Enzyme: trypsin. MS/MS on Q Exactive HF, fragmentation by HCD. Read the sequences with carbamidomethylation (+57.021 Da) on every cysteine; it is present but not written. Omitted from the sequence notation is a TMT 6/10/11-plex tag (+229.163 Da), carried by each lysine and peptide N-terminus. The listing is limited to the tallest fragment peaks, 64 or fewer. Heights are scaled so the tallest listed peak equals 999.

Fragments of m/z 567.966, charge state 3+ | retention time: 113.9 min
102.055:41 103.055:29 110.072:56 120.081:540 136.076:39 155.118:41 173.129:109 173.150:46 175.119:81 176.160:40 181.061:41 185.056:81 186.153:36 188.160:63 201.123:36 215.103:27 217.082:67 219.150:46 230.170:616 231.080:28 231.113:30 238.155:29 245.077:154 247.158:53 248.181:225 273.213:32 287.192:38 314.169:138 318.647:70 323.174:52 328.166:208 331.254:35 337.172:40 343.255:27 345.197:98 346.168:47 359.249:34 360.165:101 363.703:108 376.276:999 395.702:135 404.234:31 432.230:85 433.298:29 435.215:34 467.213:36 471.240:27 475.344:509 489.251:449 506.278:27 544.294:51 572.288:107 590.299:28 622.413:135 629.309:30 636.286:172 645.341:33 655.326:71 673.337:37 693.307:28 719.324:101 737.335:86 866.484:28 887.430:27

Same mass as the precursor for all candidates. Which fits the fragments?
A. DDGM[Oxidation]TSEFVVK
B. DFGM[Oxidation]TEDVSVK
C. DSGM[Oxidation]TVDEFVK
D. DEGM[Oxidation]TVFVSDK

Answer: C

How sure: near certain, 99%
Matched peaks:
mz,ion
376.28,y(1)
230.17,tag ion
120.08,immonium F
475.34,y(2)
489.25,b(3)
636.29,b(4)
245.08,int(DE)
622.41,y(3)
173.13,int(TV-CO)
572.29,b(4)-CH4SO
719.32,b(5)-H2O
345.20,b(1)
737.34,b(5)
432.23,b(2)
217.08,int(DE-CO)
102.06,immonium E
673.34,b(5)-CH4SO
201.12,int(TV)
359.25,y(1)-NH3
404.23,a(2)
866.48,y(5)
887.43,b(7)-CH4SO
471.24,b(3)-H2O
215.10,int(VD)